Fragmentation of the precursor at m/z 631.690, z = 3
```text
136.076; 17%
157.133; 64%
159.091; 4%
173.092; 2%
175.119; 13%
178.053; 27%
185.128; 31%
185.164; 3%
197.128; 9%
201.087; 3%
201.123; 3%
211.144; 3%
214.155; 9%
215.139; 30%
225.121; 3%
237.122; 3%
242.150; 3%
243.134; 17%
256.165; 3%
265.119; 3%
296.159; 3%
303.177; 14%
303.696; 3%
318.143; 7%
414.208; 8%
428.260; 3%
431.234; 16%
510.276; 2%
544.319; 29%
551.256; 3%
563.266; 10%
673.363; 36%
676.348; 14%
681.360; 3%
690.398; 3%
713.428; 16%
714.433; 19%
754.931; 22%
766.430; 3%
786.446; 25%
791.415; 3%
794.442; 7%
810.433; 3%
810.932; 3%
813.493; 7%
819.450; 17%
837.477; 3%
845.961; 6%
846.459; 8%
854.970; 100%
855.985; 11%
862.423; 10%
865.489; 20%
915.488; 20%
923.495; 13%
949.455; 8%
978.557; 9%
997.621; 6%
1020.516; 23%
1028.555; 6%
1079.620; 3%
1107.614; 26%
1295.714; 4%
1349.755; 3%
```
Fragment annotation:
y1 +R: 175.12
y3 +GA: 303.18
y4 +Q: 431.23
y5 +L: 544.32
y6 +E: 673.36
y7 +I: 786.45
y8 +E: 915.49
y14(2+): 754.93
y15(2+) +E: 819.45
y16(2+) +A: 854.97
b2 +AL: 185.13
b3 +A: 256.17
b9: 865.49
b11 +LE: 1107.61
y4-NH3: 414.21
y15-NH3(2+): 810.93
y16-H2O(2+): 845.96
y16-NH3(2+): 846.46
a2: 157.13
a11: 1079.62
internal AE-CO: 173.09
internal AE: 201.09
internal LQ-CO: 214.16
internal LQ: 242.15
Peptide call: ALAEGRPAVLEIELQGAR (confidence 0.99)
Molecular formula: C82H141N25O26
Calculated monoisotopic mass: 1892.0480 Da
Intensity explained: 60%
Bond coverage: 11 of 17
From protein: Guanylate kinase (gmk, A0A9R0U803)
Position in protein: 114-131
Stretches of unproven order: A1-L2, G5-V9, G16-A17
Further peaks fit a co-eluting peptide: EIASWLDAETK [z=2] - b2 243.13, y5 563.27, y6 676.35, y7 862.42, y8 949.46

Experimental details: The sample was taken from Amycolatopsis mediterranei S699. The sample: material: cells. Digestion protease: trypsin. The instrument in this experiment was Q Exactive.